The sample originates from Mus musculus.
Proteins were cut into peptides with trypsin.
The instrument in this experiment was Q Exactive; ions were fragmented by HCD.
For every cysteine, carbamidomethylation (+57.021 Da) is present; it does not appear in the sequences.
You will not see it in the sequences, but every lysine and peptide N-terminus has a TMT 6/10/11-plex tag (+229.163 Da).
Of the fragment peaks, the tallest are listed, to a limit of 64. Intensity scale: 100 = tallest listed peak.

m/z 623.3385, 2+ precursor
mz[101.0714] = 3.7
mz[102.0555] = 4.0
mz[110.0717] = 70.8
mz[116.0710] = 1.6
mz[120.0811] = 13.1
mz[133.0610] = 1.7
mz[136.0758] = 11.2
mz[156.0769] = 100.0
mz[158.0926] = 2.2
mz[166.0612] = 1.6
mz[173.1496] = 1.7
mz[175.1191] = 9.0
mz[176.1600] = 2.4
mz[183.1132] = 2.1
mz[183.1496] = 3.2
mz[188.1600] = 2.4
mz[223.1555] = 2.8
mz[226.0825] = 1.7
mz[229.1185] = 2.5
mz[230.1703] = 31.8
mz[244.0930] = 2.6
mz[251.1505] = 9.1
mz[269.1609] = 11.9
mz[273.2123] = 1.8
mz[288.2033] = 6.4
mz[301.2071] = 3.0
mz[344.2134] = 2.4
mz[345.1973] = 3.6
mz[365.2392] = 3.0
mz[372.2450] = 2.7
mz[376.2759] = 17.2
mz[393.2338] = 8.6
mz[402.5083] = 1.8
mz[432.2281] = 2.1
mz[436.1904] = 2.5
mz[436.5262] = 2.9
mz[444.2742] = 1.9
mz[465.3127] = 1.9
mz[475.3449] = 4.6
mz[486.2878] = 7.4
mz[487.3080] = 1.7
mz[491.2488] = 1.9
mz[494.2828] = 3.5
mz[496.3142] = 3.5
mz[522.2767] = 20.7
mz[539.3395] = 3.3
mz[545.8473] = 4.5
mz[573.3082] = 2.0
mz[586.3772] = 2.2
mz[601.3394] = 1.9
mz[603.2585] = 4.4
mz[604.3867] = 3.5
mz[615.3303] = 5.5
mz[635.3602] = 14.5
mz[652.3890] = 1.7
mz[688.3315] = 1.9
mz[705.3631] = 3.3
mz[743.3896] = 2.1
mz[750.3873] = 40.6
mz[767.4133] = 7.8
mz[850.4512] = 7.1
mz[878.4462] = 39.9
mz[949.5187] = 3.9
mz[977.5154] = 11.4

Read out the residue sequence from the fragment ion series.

The precursor appears at m/z 623.3385 with charge 2+; its neutral mass is 1244.662 Da.

Take a proton (1.007) as the start and read the b series from the N-terminus:
b1 393.2338: +392.2265 = Y with the terminal +229.16
b2 522.2767: +129.0429 = E
b3 635.3602: +113.0835 = L/I
b4 750.3873: +115.0271 = D
b5 878.4462: +128.0589 = Q
b6 977.5154: +99.0692 = V
From the final b ion to the full peptide (MH+, water subtracted): 250.14 = tentatively H + L/I, order unknown

What the steps support is YELDQV[gap 250.14]; they leave the rest open. L = Leu or Ile.

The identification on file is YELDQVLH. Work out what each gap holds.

250.14 Da is LH, whose residues add up to 250.143.
The peptide's calculated mass is 1244.660 Da.

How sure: 0.99
Identified fragments: 156.0769 y1, 110.0717 imm H, 750.3873 b4, 878.4462 b5, 230.1703 whole tag, 522.2767 b2, 635.3602 b3, 269.1609 y2, 977.5154 b6, 136.0758 imm Y, 251.1505 y2-18, 393.2338 b1, 850.4512 a5, 102.0555 imm E, 949.5187 a6, 101.0714 imm Q, 494.2828 a2, 365.2392 a1, 244.0930 internal DQ, 229.1185 internal LD